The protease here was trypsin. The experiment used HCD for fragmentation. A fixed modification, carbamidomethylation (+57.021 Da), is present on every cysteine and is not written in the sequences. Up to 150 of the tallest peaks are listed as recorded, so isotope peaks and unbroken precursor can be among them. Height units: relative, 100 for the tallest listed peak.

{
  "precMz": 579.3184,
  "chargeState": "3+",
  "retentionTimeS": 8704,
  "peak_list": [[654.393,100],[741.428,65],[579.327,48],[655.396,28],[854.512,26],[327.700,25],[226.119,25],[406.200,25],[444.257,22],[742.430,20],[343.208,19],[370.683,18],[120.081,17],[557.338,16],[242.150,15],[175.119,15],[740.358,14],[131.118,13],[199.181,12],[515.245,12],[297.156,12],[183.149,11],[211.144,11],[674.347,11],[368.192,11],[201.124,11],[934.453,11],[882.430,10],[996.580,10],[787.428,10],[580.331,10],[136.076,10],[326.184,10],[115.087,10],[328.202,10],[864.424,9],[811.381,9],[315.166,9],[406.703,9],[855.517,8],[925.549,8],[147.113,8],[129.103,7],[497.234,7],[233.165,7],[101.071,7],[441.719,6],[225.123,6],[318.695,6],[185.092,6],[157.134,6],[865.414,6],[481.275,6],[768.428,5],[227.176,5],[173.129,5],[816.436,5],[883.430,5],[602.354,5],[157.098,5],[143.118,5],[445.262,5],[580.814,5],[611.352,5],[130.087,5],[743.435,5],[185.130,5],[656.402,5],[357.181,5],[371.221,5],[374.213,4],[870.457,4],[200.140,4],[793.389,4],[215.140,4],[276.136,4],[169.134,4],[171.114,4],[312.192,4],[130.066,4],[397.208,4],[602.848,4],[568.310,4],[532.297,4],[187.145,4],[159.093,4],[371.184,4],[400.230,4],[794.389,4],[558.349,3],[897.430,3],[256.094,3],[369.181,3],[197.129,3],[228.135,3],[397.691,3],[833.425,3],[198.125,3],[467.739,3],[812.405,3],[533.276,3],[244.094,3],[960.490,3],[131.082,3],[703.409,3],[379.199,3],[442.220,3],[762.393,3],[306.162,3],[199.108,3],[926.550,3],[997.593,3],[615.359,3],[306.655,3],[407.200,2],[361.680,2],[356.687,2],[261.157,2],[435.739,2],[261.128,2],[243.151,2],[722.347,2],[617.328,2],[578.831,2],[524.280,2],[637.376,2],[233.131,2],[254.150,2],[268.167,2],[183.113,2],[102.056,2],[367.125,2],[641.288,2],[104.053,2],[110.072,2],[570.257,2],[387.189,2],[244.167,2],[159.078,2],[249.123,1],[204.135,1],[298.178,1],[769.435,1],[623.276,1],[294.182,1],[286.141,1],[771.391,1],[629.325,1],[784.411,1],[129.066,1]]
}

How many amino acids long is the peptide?
Peptide length = 17 residues.

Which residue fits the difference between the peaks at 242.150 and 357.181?
The difference is 115.031, which corresponds to aspartate (D), residue mass 115.027.

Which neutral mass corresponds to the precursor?
First m/z − 1.00728, then × 3: 1734.933 Da.

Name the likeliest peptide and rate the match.
LQDGTPQAALSPLTPAR [almost certain, 99%]

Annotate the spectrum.
mz,ion
101.071,immonium Q
131.082,int GT-CO
157.098,int SP-CO
157.134,int AL-CO
159.078,int GT
171.114,int TP-CO
173.129,int LS-CO
175.119,y1
183.113,int LS-H2O
183.149,int PL-CO
185.092,int SP
185.130,int AL
187.145,int LT-CO
197.129,int LT-H2O
198.125,int PQ-CO
199.108,int TP
201.124,int LS
211.144,int PL
215.140,int LT
225.123,b2-NH3
226.119,int PQ
242.150,b2
243.151,b2 isotope
244.094,int QD
294.182,int PLT-H2O
297.156,int PQA
298.178,int LSP
312.192,int PLT
318.695,y6-H2O^2
326.184,y3-NH3
327.700,y6^2
328.202,y6^2 isotope
343.208,y3
357.181,b3
368.192,int PQAA
371.221,y7^2
444.257,y4
445.262,y4 isotope
481.275,int PQAAL
497.234,b5-H2O
515.245,b5
557.338,y5
568.310,int PQAALS
602.354,y12-H2O^2
611.352,y12^2
654.393,y6
655.396,y6 isotope
656.402,y6 2nd isotope
722.347,b7-H2O
740.358,b7
741.428,y7
742.430,y7 isotope
743.435,y7 2nd isotope
793.389,b8-H2O
794.389,b8-H2O isotope
854.512,y8
855.517,y8 isotope
864.424,b9-H2O
865.414,b9-NH3
882.430,b9
883.430,b9 isotope
925.549,y9
926.550,y9 isotope
996.580,y10
997.593,y10 isotope